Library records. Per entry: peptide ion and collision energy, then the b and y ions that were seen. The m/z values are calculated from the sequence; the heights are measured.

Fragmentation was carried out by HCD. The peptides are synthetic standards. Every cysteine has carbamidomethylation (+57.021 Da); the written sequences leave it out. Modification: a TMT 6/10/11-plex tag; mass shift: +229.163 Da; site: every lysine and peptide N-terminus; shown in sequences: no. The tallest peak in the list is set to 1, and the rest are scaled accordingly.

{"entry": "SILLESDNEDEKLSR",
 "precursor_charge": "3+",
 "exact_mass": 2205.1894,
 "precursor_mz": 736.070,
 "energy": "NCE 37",
 "peakList": {"175.1190": [0.40, "y1"],"262.1510": [0.12, "y2"],"317.2022": [0.45, "b1"],"366.7501": [0.27, "y4++"],"375.2350": [0.08, "y3"],"430.2863": [0.52, "b2"],"431.2714": [0.93, "y5++"],"488.7849": [0.24, "y6++"],"543.3704": [0.71, "b3"],"553.3062": [0.06, "y7++"],"610.3276": [1.00, "y8++"],"656.4544": [0.45, "b4"],"667.8411": [0.06, "y9++"],"711.3571": [0.26, "y10++"],"732.4929": [0.05, "y4"],"775.8784": [0.10, "y11++"],"785.4970": [0.33, "b5"],"832.4205": [0.15, "y12++"],"861.5355": [0.10, "y5"],"872.5291": [0.06, "b6"],"888.9625": [0.15, "y13++"],"916.4881": [0.08, "b12++"],"945.5045": [0.07, "y14++"],"973.0302": [0.03, "b13++"],"976.5625": [0.05, "y6"],"987.5560": [0.27, "b7"],"1016.5461": [0.16, "b14++"],"1101.5989": [0.03, "b8"],"1105.6051": [0.02, "y7"],"1219.6479": [0.05, "y8"],"1230.6415": [0.03, "b9"],"1334.6749": [0.03, "y9"],"1345.6685": [0.08, "b10"],"1421.7069": [0.06, "y10"],"1474.7111": [0.03, "b11"],"1550.7495": [0.05, "y11"],"1663.8336": [0.04, "y12"]}}

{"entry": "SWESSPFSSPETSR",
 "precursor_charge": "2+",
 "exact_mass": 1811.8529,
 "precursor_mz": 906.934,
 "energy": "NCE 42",
 "peakList": {"175.1190": [0.59, "y1"],"262.1510": [0.21, "y2"],"317.2022": [1.00, "b1"],"363.1987": [0.43, "y3"],"492.2412": [0.03, "y4"],"503.2816": [0.30, "b2"],"589.2940": [0.28, "y5"],"632.3242": [0.50, "b3"],"676.3260": [0.11, "y6"],"719.3562": [0.30, "b4"],"763.3581": [0.08, "y7"],"806.3882": [0.38, "b5"],"910.4265": [0.03, "y8"],"1007.4792": [0.17, "y9"],"1050.5094": [0.05, "b7"],"1094.5112": [0.06, "y10"],"1137.5414": [0.04, "b8"],"1181.5433": [0.12, "y11"],"1224.5735": [0.01, "b9"],"1310.5859": [0.04, "y12"],"1496.6652": [0.02, "y13"]}}

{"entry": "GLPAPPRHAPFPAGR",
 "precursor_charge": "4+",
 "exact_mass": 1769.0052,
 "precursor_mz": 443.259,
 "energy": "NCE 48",
 "peakList": {"175.1190": [0.34, "y1"],"200.6188": [0.06, "y4++"],"232.1404": [0.08, "y2"],"287.1917": [0.47, "b1"],"303.1775": [0.23, "y3"],"400.2303": [0.44, "y4"],"400.2757": [1.00, "b2"],"459.7898": [0.29, "b7++"],"497.3285": [0.06, "b3"],"528.3192": [0.09, "b8++"],"547.2987": [0.06, "y5"],"553.3043": [0.02, "y10++"],"563.8378": [0.03, "b9++"],"568.3656": [0.34, "b4"],"601.8307": [0.01, "y11++"],"644.3515": [0.07, "y6"],"715.3886": [0.03, "y7"],"852.4475": [0.02, "y8"]}}

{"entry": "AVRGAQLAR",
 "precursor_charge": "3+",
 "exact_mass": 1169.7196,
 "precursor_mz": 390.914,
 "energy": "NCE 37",
 "peakList": {"175.1190": [1.00, "y1"],"246.1561": [0.16, "y2"],"278.6920": [0.10, "b3++"],"301.2073": [0.33, "b1"],"307.2028": [0.03, "b4++"],"342.7213": [0.07, "b5++"],"359.2401": [0.23, "y3"],"386.2328": [0.03, "y7++"],"400.2757": [0.21, "b2"],"406.7506": [0.44, "b6++"],"435.7670": [0.03, "y8++"],"463.2927": [0.10, "b7++"],"487.2987": [0.17, "y4"],"558.3358": [0.08, "y5"],"615.3573": [0.36, "y6"],"684.4354": [0.05, "b5"],"812.4940": [0.10, "b6"]}}

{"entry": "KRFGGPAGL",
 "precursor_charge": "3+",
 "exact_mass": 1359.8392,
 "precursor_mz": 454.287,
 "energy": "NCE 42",
 "peakList": {"132.1019": [1.00, "y1"],"189.1234": [0.47, "y2"],"294.2177": [0.05, "b1++"],"357.2133": [0.04, "y4"],"372.2682": [0.11, "b2++"],"445.8025": [0.04, "b3++"],"474.3132": [0.25, "b4++"],"502.8239": [0.62, "b5++"],"551.3503": [0.29, "b6++"],"586.8688": [0.18, "b7++"],"615.3796": [0.05, "b8++"]}}

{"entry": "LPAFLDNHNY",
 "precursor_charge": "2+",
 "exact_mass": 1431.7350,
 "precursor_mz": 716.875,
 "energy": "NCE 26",
 "peakList": {"296.1241": [0.08, "y2"],"343.2543": [0.35, "b1"],"433.1830": [0.13, "y3"],"511.3441": [0.04, "b3"],"547.2260": [0.18, "y4"],"569.3163": [0.51, "b8++"],"626.3378": [1.00, "b9++"],"658.4125": [0.10, "b4"],"662.2529": [0.06, "y5"],"771.4966": [0.10, "b5"],"775.3369": [0.03, "y6"],"886.5236": [0.39, "b6"],"922.4053": [0.02, "y7"],"1000.5665": [0.45, "b7"],"1090.4952": [0.30, "y9"],"1137.6254": [0.10, "b8"]}}

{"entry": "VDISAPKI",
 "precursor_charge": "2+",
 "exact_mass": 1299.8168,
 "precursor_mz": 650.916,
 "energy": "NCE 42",
 "peakList": {"329.2386": [0.24, "b1"],"429.2865": [0.08, "y6++"],"444.2656": [1.00, "b2"],"489.3598": [0.06, "y2"],"557.3496": [0.24, "b3"],"585.3683": [0.07, "b7++"],"586.4125": [0.87, "y3"],"644.3817": [0.46, "b4"],"657.4497": [0.19, "y4"],"715.4188": [0.35, "b5"],"744.4817": [0.20, "y5"],"812.4716": [0.02, "b6"],"857.5658": [0.14, "y6"],"972.5927": [0.12, "y7"]}}